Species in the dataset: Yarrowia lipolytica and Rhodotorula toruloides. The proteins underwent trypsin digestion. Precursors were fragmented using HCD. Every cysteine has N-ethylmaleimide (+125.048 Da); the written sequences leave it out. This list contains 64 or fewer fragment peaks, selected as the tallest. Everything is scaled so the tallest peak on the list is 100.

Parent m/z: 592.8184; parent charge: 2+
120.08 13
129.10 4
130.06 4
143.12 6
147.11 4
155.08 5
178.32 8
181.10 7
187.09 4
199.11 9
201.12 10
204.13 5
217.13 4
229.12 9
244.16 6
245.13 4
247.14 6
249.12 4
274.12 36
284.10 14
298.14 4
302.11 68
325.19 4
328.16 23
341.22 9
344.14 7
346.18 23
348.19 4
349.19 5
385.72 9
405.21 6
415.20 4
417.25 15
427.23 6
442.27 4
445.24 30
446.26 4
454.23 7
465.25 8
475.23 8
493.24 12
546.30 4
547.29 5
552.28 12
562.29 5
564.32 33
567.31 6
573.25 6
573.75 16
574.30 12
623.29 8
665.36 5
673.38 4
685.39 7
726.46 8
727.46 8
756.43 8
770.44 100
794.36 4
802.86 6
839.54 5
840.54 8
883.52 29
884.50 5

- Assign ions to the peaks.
  147.11 y1; 204.13 y2; 446.26 y4; 673.38 y6; 770.44 y7; 385.72 y7²⁺; 883.52 y8; 442.27 y8²⁺; 302.11 b2; 415.20 b3; 129.10 y1-H2O; 284.10 b2-H2O; 274.12 a2; 325.19 int. LPN; 454.23 int. PNLE; 567.31 int. PNLEL

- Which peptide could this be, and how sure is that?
  DWLPNLELGK - 0.99
Probable second peptide in the scan: HPTGHQSDDLGVIDNLIFGGSGK (4+, m/z 591.79): 348.19 y4; 405.21 y5; 552.28 y6; 665.36 y7